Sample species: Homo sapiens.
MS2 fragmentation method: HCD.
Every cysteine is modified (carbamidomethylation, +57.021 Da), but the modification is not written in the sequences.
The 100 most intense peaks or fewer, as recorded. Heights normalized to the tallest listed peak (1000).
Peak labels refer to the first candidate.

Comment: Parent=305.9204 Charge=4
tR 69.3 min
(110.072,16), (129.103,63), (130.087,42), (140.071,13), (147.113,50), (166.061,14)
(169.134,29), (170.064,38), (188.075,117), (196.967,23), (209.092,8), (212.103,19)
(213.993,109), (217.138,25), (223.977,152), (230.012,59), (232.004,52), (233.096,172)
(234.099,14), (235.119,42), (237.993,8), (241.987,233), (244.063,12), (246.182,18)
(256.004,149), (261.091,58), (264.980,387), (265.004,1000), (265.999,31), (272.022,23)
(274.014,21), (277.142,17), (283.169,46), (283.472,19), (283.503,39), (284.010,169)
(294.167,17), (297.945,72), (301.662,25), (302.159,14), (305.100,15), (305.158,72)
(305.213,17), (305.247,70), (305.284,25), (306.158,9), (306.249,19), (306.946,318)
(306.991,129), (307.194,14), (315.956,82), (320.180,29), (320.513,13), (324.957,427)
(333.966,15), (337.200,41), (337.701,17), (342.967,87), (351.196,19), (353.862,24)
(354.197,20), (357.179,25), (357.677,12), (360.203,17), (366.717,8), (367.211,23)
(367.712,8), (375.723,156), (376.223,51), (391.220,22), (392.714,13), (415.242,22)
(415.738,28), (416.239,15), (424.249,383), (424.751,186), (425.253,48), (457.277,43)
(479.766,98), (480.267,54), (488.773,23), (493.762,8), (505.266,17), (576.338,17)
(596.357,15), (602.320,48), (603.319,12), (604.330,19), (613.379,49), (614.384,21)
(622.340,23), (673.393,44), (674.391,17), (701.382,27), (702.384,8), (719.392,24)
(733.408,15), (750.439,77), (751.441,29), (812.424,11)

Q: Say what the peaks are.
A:
147.113  y1 +K
246.182  y2 +V
457.277  y4 +PN
613.379  y5 +R
750.439  y6 +H
375.723  y6^2+
424.249  y7^2+ +P
283.169  y7^3+
488.773  y8^2+ +E
129.103  y1-18
130.087  y1-17
596.357  y5-17
733.408  y6-17
367.211  y6-17^2+
415.738  y7-17^2+
479.766  y8-18^2+
217.138  a2
301.662  parent-17^4+
391.220  int. PHR
505.266  int. HRPN
602.320  int. PHRPN
701.382  int. PHRPNV
110.072  imm H
283.503  y7^3+ iso1
367.712  y6-17^2+ iso1
376.223  y6^2+ iso1
416.239  y7-17^2+ iso1
424.751  y7^2+ iso1
425.253  y7^2+ iso2
480.267  y8-18^2+ iso1
603.319  int. PHRPN iso1
614.384  y5 iso1
702.384  int. PHRPNV iso1
751.441  y6 iso1

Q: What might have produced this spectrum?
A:
#1 IMEPHRPNVK	almost certain

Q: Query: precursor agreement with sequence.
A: Theoretical m/z 305.9197; mass error +2.4 ppm.

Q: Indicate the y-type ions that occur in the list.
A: y1, y2, y4, y5, y6, y7 and y8.

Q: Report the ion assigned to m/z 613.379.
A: Ion y5 is the peak at m/z 613.379: the last 5 residues (RPNVK), charge 1+.